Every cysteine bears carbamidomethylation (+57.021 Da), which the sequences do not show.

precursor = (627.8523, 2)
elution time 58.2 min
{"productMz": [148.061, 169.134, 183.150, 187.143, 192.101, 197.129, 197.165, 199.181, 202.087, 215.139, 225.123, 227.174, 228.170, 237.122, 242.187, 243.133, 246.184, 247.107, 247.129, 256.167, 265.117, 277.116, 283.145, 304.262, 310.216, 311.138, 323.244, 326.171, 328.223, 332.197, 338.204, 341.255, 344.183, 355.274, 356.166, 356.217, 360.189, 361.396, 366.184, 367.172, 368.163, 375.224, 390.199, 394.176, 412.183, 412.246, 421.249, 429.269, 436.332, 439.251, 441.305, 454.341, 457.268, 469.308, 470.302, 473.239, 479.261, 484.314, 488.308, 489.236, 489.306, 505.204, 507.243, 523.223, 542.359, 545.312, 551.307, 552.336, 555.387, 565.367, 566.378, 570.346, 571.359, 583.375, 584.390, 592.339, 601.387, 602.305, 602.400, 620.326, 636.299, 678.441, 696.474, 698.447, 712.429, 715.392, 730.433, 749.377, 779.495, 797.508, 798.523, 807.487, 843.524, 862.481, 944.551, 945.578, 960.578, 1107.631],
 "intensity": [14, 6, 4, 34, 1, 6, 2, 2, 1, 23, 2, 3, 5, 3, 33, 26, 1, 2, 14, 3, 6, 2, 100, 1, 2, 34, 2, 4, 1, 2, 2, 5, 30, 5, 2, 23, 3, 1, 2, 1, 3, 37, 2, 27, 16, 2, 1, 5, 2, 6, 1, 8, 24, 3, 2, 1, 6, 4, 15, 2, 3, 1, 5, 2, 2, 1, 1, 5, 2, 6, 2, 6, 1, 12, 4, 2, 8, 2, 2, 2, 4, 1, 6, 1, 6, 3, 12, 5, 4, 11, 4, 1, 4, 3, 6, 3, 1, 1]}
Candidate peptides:
  FYTIEILKVE | 99%
Calculated mass: 1253.6907 Da
Explained intensity: 78%
Backbone bonds with an ion: 8 of 9
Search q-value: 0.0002
Species: Homo sapiens
Neutral mass: 1253.690 Da
Order taken from the database: F1-Y2
Identified fragments:
| m/z | ion |
|---|---|
| 283.15 | a2 |
| 375.22 | y3 |
| 187.14 | int. TI-CO |
| 311.14 | b2 |
| 242.19 | int. LK |
| 344.18 | int. TIE |
| 394.18 | b3-H2O |
| 243.13 | int. IE |
| 457.27 | int. TIEI |
| 356.22 | int. IEI |
| 215.14 | int. TI |
| 412.18 | b3 |
| 488.31 | y4 |
| 247.13 | y2 |
| 148.06 | y1 |
| 583.38 | y5-H2O |
| 730.43 | y6 |
| 601.39 | y5 |
| 454.34 | int. ILKV |
| 197.13 | int. TI-H2O |
| 265.12 | int. YT |
| 944.55 | y8 |
| 712.43 | y6-H2O |
| 749.38 | b6-H2O |
| 341.26 | int. LKV |
| 507.24 | int. YTIE |
| 228.17 | int. KV |
| 484.31 | int. EILK |
| 843.52 | y7 |
| 636.30 | b5-H2O |
| 326.17 | int. TIE-H2O |
| 237.12 | int. YT-CO |
| 862.48 | b7-H2O |
| 227.17 | int. IL |
| 225.12 | int. IE-H2O |
| 247.11 | int. YT-H2O |
| 199.18 | int. IL-CO |
| 470.30 | y4-H2O |
| 545.31 | b9-H2O 2+ |
| 1107.63 | b9 |

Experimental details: The biological source of the sample is Homo sapiens. The study compares the proteome of whole ejaculate with the proteomes of seminal plasma and spermatozoa separated from the same ejaculate. The aim is to judge whether ejaculate can serve as a simple specimen for protein markers of male fertility. Semen came from three healthy normozoospermic fertile donors; each fraction was measured by label-free shotgun proteomics with technical replicate injections. Recorded for this sample: material: whole ejaculate; clinical group: healthy normozoospermic fertile. The digestion used trypsin. MS/MS acquired on Q Exactive HF.